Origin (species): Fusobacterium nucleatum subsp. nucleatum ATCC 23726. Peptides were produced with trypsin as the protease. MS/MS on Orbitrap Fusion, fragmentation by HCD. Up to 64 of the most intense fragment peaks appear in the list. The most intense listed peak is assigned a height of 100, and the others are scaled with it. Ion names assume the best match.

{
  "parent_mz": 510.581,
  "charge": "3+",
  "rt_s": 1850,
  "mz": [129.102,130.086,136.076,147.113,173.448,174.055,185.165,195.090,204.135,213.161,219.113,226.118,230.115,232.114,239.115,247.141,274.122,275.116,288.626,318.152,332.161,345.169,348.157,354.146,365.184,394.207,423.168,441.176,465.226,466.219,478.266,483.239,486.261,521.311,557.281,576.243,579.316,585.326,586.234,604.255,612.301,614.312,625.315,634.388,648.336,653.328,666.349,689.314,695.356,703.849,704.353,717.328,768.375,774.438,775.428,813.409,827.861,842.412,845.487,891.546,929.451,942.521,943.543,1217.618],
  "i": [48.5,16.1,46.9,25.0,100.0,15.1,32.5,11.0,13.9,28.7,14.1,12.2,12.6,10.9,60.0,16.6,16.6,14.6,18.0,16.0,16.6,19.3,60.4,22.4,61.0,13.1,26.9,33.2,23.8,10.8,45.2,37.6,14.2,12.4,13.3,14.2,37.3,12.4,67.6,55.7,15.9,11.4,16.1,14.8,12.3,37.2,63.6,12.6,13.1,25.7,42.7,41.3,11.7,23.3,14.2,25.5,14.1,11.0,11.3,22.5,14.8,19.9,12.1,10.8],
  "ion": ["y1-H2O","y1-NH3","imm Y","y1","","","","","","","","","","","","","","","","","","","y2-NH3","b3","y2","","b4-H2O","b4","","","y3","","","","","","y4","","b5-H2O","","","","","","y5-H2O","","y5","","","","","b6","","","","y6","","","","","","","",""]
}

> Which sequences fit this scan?
1) TDHSYIFSTIW(diox)K - 0.90